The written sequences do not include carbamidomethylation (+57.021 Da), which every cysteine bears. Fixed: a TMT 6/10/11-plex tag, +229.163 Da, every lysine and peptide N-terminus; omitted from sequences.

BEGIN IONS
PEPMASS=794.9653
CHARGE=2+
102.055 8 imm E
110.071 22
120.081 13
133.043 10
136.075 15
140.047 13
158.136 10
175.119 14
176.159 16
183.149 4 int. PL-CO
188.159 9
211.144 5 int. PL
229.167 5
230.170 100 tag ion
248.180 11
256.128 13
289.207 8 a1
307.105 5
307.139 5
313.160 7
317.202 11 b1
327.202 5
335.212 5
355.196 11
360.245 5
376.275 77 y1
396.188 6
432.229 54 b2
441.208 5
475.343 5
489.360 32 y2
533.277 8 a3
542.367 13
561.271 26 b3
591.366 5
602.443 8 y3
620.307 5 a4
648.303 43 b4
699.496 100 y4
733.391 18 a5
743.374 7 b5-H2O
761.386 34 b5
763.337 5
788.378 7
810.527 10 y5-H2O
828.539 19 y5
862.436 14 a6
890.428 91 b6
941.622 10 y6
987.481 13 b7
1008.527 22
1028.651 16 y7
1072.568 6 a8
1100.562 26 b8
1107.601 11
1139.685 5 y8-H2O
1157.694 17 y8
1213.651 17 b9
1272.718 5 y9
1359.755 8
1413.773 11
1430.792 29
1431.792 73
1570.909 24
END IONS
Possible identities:
- SDESIEPLLK (99%)
Mods: only the fixed ones | Molecular formula: C65[13C]8H123N13[15N]2O23 | Calculated monoisotopic mass: 1587.9125 Da | Precursor error: +2.2 ppm | Intensity explained: 65% | Backbone bonds with an ion: 9 of 9 | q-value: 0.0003 | Measured neutral mass: 1587.916 Da

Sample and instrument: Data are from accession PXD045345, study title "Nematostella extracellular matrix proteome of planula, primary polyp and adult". Sampled organism(s): Nematostella vectensis. Sample details: material: decellularized mesoglea (extracellular matrix). The protein sample was treated with trypsin for digestion. Run on Q Exactive.